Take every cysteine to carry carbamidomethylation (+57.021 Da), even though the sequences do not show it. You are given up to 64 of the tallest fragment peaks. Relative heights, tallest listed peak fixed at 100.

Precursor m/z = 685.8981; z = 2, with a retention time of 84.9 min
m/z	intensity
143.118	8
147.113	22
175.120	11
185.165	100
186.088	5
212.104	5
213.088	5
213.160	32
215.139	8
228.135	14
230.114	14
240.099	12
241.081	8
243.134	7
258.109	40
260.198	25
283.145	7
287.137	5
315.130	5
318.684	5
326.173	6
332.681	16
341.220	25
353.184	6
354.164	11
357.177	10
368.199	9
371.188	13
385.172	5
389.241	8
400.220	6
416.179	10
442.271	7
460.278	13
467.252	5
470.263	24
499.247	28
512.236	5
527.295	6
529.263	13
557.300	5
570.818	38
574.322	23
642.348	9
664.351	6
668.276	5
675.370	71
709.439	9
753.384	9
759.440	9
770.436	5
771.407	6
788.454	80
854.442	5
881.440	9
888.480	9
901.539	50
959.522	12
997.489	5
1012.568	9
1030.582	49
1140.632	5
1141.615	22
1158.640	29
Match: LVQEILTNAELK
Match confidence: firm
Lower-ranked matches: n/a
Modifications: none | Formula: C61H107N15O20 | Intensity explained: 75% | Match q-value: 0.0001 | Protein match: Aspartate aminotransferase (732869, Q1HQC7) | Position in protein: 327-338 | Order taken from the database: L1-V2
Peak assignments: y1 (147.113), y2 (260.198), y3 (389.241), y4 (460.278), y5 (574.322), y6 (675.370), y7 (788.454), y8 (901.539), y9 (1030.582), y10 (1158.640), b2 (213.160), b3 (341.220), b4 (470.263), y4-H2O (442.271), y5-NH3 (557.300), y7-H2O (770.436), y9-H2O (1012.568), y10-H2O (1140.632), y10-NH3 (1141.615), y10-H2O^2+ (570.818), a2 (185.165), int NA (186.088), int LT (215.139), int VQ (228.135), int QE-CO (230.114), int QE-H2O (240.099), int EI (243.134), int QE (258.109), int TNA (287.137), int NAE (315.130), int VQE (357.177), int LTNA (400.220), int TNAE (416.179)

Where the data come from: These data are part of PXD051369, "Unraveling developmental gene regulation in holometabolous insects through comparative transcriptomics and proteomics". The origin of the sample is Bombyx mori. The proteins had been digested by trypsin. MS instrument: Orbitrap Exploris 480 | fragmentation: HCD.